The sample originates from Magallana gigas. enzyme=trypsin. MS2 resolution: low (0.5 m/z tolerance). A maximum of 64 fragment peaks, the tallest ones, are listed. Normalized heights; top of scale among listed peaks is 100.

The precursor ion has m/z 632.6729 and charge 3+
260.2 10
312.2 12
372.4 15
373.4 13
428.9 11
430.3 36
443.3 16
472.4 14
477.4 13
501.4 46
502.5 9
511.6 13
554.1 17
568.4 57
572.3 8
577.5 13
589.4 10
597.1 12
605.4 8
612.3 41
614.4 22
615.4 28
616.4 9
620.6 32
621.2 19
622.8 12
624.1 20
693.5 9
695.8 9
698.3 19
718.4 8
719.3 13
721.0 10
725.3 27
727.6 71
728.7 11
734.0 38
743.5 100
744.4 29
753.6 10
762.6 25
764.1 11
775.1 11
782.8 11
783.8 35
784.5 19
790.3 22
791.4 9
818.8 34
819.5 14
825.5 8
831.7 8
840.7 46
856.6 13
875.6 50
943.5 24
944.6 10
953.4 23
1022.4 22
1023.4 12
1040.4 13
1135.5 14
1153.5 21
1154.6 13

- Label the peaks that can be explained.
  260.2 [y2], 430.3 [y4], 501.4 [y5], 743.5 [y7], 372.4 [y7++], 856.6 [y8], 428.9 [y8++], 943.5 [y9], 472.4 [y9++], 554.1 [y10++], 589.4 [y11++], 727.6 [y13++], 783.8 [y14++], 840.7 [y15++], 443.3 [b4], 572.3 [b5], 719.3 [b6], 790.3 [b7], 953.4 [b8], 477.4 [b8++], 1040.4 [b9], 1153.5 [b10], 577.5 [b10++], 698.3 [b12++], 734.0 [b13++], 762.6 [b14++], 818.8 [b15++], 875.6 [b16++], 612.3 [y6-H2O], 312.2 [b3-H2O], 1022.4 [b9-H2O], 1135.5 [b10-H2O], 568.4 [b10-H2O++], 502.5 [y5 iso1], 744.4 [y7 iso1], 791.4 [b7 iso1], 944.6 [y9 iso1], 1023.4 [b9-H2O iso1], 1154.6 [b10 iso1]

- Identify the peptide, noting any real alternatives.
  DTLIEM(ox)AYSLIEAGLIK (99%)

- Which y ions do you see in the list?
  y2, y4, y5, y7, y8, y9, y10, y11, y13, y14 and y15.

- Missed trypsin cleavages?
  It has none.

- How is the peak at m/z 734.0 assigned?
  The ion at m/z 734.0 is b13++, corresponding to the first 13 residues (DTLIEMAYSLIEA), charge 2+.

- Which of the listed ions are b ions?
  b4, b5, b6, b7, b8, b9, b10, b12, b13, b14, b15 and b16.